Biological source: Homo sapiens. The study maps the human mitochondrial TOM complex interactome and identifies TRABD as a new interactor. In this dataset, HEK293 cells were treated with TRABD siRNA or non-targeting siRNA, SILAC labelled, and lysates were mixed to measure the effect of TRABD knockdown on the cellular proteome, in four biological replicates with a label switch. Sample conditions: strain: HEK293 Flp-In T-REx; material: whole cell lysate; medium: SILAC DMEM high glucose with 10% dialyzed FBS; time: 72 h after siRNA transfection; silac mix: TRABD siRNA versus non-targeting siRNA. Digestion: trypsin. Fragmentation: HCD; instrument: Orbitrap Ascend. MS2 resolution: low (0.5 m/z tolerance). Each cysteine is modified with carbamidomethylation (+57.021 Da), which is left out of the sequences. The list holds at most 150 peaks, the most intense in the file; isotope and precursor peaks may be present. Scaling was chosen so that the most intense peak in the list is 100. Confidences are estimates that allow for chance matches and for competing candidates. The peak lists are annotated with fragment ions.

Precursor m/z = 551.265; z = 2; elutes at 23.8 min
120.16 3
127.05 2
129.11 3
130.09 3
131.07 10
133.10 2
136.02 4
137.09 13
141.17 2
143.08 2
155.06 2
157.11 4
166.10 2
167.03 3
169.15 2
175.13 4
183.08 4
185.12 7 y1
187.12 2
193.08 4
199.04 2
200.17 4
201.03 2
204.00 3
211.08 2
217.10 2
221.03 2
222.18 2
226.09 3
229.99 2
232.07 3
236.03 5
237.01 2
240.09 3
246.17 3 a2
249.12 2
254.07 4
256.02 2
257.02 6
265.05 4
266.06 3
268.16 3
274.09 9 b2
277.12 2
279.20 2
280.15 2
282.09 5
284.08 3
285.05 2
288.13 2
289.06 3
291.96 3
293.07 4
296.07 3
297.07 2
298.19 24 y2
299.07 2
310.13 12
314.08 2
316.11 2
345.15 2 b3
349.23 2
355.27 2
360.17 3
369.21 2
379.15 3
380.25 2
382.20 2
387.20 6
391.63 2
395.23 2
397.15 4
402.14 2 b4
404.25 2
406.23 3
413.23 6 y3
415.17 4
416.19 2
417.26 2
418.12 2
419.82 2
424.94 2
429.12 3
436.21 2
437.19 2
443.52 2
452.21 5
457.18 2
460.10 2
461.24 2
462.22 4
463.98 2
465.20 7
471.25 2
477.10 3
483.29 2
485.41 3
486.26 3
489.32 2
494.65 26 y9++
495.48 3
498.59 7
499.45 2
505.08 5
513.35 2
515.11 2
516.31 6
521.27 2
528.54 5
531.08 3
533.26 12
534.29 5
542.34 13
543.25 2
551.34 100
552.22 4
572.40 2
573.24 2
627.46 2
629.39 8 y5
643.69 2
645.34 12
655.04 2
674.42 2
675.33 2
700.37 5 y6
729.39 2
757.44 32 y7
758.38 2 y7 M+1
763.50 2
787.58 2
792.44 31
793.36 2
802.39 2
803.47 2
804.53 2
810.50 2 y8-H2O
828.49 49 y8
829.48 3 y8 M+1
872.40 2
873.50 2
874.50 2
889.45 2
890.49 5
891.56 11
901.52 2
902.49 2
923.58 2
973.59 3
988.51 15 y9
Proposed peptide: LCAGASEDIR[Label:13C(6)15N(4)], probability 99%
Modified residues: a heavy SILAC label on R10
Calculated mass: 1100.5160 Da
Cleavages seen: 8 of 9
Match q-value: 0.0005
Species: Homo sapiens
Precursor neutral mass: 1100.515 Da
Order not shown by the fragments: S6-E7